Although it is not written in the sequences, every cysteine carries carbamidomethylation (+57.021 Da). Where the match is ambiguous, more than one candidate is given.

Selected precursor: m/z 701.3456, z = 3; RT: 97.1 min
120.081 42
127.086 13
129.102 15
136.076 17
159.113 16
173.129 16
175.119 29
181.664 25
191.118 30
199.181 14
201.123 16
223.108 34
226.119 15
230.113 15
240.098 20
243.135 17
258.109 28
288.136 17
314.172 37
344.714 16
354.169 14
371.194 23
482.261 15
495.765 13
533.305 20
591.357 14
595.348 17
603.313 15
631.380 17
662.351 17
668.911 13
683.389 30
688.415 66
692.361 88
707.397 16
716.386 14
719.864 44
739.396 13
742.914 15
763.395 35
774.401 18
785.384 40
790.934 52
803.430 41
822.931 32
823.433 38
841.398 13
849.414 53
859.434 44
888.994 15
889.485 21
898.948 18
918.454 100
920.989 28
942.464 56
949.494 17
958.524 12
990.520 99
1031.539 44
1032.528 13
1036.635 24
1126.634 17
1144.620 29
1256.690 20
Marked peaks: {"Imm-F": 120.08, "y1": 175.12, "a2": 191.12, "b3-H2O": 288.14, "y5": 533.31, "y6": 662.35, "y14^2+": 719.86, "y7": 763.40, "y15^2+": 785.38, "y16^2+": 849.41, "y17^2+": 898.95, "y18^2+": 942.46, "y9": 949.49}
Candidates, best first: {"AFSVQMPALGESVTEGTVTR and a sodium ion in place of a proton (+21.982 Da), position not fixed by the fragments": "highly likely, 90%"}
Protein match: Dihydrolipoyllysine-residue acetyltransferase component of pyruvate dehydrogenase complex (dlaT, P9WIS7) | Residues: 2-21 | Taxon: Mycobacterium tuberculosis

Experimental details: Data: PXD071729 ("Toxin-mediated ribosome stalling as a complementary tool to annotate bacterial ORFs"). The biological source of the sample is Mycobacterium tuberculosis H37Rv. Protein digestion was performed with trypsin. What were the spectra measured on? Orbitrap Eclipse.